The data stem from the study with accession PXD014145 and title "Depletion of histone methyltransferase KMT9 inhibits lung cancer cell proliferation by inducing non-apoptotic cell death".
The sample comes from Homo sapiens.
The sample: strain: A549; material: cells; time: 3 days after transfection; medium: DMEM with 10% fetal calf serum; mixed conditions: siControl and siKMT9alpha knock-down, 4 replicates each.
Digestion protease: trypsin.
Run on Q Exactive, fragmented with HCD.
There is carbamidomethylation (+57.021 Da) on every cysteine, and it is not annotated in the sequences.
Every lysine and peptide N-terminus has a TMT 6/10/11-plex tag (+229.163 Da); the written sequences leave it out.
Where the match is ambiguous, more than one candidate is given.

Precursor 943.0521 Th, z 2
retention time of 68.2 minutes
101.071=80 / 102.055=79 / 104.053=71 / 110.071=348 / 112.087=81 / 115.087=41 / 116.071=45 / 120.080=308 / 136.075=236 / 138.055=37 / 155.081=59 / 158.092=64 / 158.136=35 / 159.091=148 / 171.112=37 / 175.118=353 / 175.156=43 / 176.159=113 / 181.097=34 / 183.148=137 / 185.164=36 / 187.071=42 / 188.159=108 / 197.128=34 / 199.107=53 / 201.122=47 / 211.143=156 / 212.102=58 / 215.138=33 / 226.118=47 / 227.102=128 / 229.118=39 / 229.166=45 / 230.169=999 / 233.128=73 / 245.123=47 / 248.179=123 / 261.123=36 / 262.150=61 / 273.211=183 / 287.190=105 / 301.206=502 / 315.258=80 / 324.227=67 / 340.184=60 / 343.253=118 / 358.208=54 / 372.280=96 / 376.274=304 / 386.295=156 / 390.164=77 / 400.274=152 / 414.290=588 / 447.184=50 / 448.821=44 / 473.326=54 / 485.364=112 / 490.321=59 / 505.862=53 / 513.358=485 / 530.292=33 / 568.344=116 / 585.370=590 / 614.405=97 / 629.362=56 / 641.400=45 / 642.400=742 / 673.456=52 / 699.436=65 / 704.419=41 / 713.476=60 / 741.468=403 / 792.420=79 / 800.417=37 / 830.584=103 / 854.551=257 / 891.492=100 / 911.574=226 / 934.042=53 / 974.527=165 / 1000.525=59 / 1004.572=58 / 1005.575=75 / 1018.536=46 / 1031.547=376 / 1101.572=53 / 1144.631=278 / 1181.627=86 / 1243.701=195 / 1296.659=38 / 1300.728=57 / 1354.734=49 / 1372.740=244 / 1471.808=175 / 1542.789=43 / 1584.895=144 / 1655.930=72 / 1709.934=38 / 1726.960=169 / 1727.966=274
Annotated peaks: 175.12 y1, 262.15 y2, 585.37 y5, 974.53 y8, 1031.55 y9, 1144.63 y10, 1243.70 y11, 1372.74 y12, 1471.81 y13, 1584.90 y14, 301.21 b1, 414.29 b2, 513.36 b3, 642.40 b4, 741.47 b5, 854.55 b6, 911.57 b7, 1300.73 b10, 158.09 y1-NH3, 245.12 y2-NH3, 358.21 y3-NH3, 568.34 y5-NH3, 1354.73 y12-H2O, 273.21 a1, 386.30 a2, 485.36 a3, 614.41 a4, 713.48 a5, 934.04 precursor-H2O^2, 155.08 internal GP, 171.11 internal LG, 183.15 internal PL-CO, 199.11 internal EP-CO, 201.12 internal LS, 211.14 internal PL, 227.10 internal EP, 229.12 internal VE, 233.13 internal PY-CO, 261.12 internal PY, 324.23 internal PLL, 340.18 internal EPL, 390.16 internal PYE, 447.18 internal GPYE, 102.06 immonium E, 112.09 immonium R-NH3, 136.08 immonium Y, 230.17 intact tag
Peptide: ALVEVLGPYEPLLSR
Match confidence: 99%
Alternative assignments: none close
Mods: only the fixed ones
Calculated monoisotopic mass: 1884.0923 Da
Error: -1.4 ppm
Share of listed intensity explained: 67%
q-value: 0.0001
Species: Homo sapiens
Order taken from the database: P8-E10, P11-L13